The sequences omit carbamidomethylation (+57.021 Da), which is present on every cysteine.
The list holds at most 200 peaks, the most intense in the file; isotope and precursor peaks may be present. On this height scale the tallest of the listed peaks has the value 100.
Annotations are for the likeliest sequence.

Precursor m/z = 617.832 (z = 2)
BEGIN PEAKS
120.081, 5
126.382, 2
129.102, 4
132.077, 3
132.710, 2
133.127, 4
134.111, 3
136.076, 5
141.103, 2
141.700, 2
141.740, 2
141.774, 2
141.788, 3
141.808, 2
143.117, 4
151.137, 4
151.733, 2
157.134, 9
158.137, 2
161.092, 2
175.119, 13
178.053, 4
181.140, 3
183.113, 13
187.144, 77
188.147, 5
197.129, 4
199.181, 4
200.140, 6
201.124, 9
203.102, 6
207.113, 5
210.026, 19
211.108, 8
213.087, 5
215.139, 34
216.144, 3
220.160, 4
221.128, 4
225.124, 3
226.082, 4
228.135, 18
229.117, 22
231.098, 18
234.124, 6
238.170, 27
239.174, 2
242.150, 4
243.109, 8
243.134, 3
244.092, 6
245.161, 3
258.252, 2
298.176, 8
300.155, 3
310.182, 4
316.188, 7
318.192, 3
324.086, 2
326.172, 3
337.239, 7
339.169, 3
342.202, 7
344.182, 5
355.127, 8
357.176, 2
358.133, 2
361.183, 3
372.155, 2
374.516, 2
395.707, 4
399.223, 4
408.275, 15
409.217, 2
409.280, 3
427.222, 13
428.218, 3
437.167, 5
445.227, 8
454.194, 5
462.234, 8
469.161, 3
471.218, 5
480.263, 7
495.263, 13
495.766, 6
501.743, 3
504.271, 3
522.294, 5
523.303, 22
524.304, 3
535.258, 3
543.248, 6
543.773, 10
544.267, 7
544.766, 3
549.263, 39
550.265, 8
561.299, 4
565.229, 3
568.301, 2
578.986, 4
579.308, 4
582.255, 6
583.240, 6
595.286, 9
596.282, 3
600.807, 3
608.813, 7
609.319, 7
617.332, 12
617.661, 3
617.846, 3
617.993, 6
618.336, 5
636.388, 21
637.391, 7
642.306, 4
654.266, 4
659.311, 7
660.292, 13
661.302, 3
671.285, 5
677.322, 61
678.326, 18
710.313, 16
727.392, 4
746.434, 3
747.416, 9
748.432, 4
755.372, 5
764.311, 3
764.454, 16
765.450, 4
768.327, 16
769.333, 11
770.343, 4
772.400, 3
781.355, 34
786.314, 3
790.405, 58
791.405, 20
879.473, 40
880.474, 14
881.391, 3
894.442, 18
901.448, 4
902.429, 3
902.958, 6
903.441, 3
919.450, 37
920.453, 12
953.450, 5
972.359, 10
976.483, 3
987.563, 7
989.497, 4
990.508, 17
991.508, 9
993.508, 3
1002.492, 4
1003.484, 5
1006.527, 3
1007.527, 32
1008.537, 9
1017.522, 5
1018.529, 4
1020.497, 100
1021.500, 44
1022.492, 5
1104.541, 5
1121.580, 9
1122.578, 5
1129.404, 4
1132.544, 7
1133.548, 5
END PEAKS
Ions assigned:
151.137 y1 +K[+4.0251]
238.170 y2 +S
337.239 y3 +V
408.275 y4 +A
523.303 y5 +D
636.388 y6 +L
764.454 y7 +Q
879.473 y8 +D
1007.527 y9 +Q
504.271 y9^2+
1121.580 y10 +N
561.299 y10^2+
228.135 b2 +LN
471.218 b4 +QD
133.127 y1-H2O
134.111 y1-NH3
220.160 y2-H2O
310.182 y6-NH3^2+
746.434 y7-H2O
747.416 y7-NH3
990.508 y9-NH3
495.263 y9-H2O^2+
1104.541 y10-NH3
211.108 b2-NH3
339.169 b3-NH3
454.194 b4-NH3
582.255 b5-NH3
881.391 b8-NH3
200.140 a2
609.319 precursor-NH3^2+
300.155 internal LDA
357.176 internal DQL
372.155 internal QDQ
399.223 internal LDAV
239.174 y2 isotope
409.280 y4 isotope
495.766 y9-H2O^2+ isotope
524.304 y5 isotope
637.391 y6 isotope
765.450 y7 isotope
880.474 y8 isotope
991.508 y9-NH3 isotope
1008.537 y9 isotope
1122.578 y10 isotope
Rank 1: LNQDQLDAVSK[+4.0251]
P(correct): 99%
Lower-ranked matches: none
Modifications: a SILAC label on K11; Share of listed intensity explained: 25%; Bond coverage: 10 of 10; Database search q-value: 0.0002; Source protein: Caprin-1 (CAPRIN1, Q14444); Protein's organism: Homo sapiens; Order taken from the database: none

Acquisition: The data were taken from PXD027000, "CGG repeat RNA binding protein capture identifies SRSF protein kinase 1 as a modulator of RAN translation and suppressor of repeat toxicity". The sample analysed here came from Homo sapiens. The study captures proteins bound to CGG repeat RNA inside cells to find regulators of repeat-associated non-AUG (RAN) translation in FXTAS. HEK293T cells were SILAC-labelled, with light cells expressing a PP7-tagged AUG-nLuc control RNA, medium cells a CGG100 repeat RNA and heavy cells a GGGGCC70 repeat RNA. Tagged RNAs were pulled down via FLAG-tagged PP7 coat protein under basal conditions or after thapsigargin-induced stress, in two independent experiments. The proteins underwent trypsin digestion. Spectra were acquired by HCD fragmentation; the instrument was Orbitrap Fusion.